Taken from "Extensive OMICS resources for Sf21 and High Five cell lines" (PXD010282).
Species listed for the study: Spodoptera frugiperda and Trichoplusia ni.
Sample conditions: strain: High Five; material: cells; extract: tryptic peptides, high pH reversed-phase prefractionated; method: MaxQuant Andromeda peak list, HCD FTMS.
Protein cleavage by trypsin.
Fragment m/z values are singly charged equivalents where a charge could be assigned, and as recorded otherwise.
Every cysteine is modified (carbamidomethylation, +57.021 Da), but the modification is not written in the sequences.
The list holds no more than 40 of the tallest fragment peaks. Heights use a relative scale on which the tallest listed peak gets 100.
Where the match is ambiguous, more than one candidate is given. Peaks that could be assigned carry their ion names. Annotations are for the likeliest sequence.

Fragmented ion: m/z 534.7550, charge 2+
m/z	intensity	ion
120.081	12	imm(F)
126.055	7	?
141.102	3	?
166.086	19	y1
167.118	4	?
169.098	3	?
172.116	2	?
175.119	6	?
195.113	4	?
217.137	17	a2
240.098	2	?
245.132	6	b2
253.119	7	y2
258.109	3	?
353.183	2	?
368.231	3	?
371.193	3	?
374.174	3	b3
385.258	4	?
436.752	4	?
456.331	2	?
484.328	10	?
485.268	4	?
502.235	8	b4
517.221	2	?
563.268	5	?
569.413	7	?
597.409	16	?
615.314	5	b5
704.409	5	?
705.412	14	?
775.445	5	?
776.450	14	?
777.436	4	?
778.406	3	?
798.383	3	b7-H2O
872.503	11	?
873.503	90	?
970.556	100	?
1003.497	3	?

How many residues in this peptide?
Residue count: 9.

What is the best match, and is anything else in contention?
MIEQLNSSF - almost certain, 99%

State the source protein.
gamma-glutamylcyclotransferase (LOC113501843, A0A7E5WEU5, Trichoplusia ni), residues 189 to 197.

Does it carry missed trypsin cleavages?
No missed sites.